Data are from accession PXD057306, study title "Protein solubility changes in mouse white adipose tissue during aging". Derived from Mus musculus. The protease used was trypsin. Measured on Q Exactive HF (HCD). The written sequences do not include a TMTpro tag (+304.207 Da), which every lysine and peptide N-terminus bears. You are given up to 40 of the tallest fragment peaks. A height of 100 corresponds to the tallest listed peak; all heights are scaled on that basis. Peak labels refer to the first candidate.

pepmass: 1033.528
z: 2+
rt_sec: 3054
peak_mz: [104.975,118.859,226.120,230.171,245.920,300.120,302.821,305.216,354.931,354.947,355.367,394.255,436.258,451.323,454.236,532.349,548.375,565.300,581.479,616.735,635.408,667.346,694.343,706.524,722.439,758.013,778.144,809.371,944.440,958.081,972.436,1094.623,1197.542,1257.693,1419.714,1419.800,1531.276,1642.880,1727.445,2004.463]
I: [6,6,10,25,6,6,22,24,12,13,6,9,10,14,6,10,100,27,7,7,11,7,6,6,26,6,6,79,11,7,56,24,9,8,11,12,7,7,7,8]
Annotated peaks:
mz,ion
226.120,int PQ
305.216,whole tag
436.258,b1
451.323,y1
548.375,y2
565.300,b2
635.408,y3
694.343,b3
722.439,y4
809.371,b4
944.440,a5
972.436,b5
1094.623,y7
1197.542,b7
1257.693,y8
Proposed peptide: MEEDYPQFSSPK
Confidence in the match: 99%
Share of listed intensity explained: 65%
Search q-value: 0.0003
Organism: Mus musculus
Precursor neutral mass: 2065.041 Da
Order not shown by the fragments: P6-Q7